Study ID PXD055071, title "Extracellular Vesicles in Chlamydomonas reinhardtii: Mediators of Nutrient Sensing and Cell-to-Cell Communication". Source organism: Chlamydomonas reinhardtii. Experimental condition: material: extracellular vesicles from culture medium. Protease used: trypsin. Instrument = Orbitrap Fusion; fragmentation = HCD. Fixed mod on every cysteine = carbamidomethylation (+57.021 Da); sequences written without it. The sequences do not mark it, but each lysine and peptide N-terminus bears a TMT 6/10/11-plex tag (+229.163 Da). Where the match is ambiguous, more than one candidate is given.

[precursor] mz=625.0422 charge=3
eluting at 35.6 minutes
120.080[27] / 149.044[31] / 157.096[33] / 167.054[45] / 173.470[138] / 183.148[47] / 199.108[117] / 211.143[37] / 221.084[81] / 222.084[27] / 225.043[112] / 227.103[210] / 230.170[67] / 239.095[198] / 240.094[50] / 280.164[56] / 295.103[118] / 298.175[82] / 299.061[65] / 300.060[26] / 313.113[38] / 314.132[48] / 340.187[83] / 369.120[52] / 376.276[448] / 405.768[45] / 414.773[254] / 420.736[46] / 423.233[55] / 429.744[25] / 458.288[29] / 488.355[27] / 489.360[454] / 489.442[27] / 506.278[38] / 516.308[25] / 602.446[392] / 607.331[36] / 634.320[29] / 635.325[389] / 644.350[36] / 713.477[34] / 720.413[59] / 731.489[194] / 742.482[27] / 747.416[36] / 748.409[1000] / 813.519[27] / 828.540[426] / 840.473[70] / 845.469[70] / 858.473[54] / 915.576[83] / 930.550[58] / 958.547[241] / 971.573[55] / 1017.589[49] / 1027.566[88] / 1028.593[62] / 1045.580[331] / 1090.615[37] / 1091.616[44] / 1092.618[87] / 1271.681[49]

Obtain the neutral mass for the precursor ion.
1872.105 Da. Working: subtract the proton mass 1.00728 from the m/z, then multiply by 3.

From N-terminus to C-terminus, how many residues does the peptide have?
Its length is 12 residues.

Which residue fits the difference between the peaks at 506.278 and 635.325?
The residue mass of glutamate (E) is 129.043, which matches the gap of 129.047.

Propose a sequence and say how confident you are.
FEELPLSPELLK (prob. 99%)

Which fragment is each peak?
imm. F at 120.08, internal LP-CO at 183.15, internal PE-CO at 199.11, internal LP at 211.14, internal PE at 227.10, whole tag at 230.17, internal PLS-H2O at 280.16, internal PLS at 298.18, internal SPE at 314.13, internal ELP at 340.19, y1+ at 376.28, y5-H2O++ at 405.77, y5++ at 414.77, y6++ at 458.29, y2+ at 489.36, b2+ at 506.28, y3+ at 602.45, a3+ at 607.33, b3+ at 635.33, y4-H2O+ at 713.48, a4+ at 720.41, y4+ at 731.49, b4+ at 748.41, y5+ at 828.54, b5+ at 845.47, y6+ at 915.58, a6+ at 930.55, b6+ at 958.55, a7+ at 1017.59, b7-H2O+ at 1027.57, b7+ at 1045.58, b9+ at 1271.68

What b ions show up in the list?
b2, b3, b4, b5, b6, b7 and b9.

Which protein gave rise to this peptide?
RNA helicase (CHLRE_06g306850v5, A0A2K3DRJ8), residues 107 to 118.

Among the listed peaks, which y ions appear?
y1, y2, y3, y4, y5 and y6.

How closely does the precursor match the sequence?
The expected m/z is 625.0411, making the error +1.8 ppm.